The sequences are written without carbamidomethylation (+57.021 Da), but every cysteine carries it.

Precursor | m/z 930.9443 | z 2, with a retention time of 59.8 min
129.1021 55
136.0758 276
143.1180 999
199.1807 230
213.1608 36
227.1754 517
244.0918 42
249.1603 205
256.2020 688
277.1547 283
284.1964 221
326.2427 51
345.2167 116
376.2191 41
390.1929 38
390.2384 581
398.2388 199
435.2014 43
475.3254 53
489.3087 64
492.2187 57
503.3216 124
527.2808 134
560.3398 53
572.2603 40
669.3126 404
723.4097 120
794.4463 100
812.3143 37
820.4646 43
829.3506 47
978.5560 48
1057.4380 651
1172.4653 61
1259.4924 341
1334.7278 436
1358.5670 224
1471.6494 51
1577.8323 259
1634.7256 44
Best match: ILYIVSDPMCPHCQK (0.99)
Modified residues: only the fixed ones | Calculated mass: 1859.8732 Da | Mass error: +0.4 ppm | Explained intensity: 55% | Bond coverage: 10 of 14 | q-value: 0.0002 | Precursor neutral mass: 1859.874 Da | Residues whose order the peaks leave open: P8-M9, C13-K15
Marked peaks:
- 435.20: y_3
- 572.26: y_4
- 669.31: y_5
- 829.35: y_6
- 1057.44: y_8
- 1172.47: y_9
- 1259.49: y_10
- 1358.57: y_11
- 1471.65: y_12
- 1634.73: y_13
- 227.18: b_2
- 390.24: b_3
- 503.32: b_4
- 129.10: y_1-H2O
- 812.31: y_6-NH3
- 199.18: a_2
- 475.33: a_4
- 213.16: int. IV
- 249.16: int. LY-CO
- 277.15: int. LY
- 376.22: int. YIV
- 489.31: int. LYIV
- 136.08: imm(Y)

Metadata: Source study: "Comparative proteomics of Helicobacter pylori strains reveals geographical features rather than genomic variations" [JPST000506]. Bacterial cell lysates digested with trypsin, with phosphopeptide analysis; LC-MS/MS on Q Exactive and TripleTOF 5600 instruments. Recorded for this sample: organism: Helicobacter pylori. Peptides were produced with trypsin as the protease.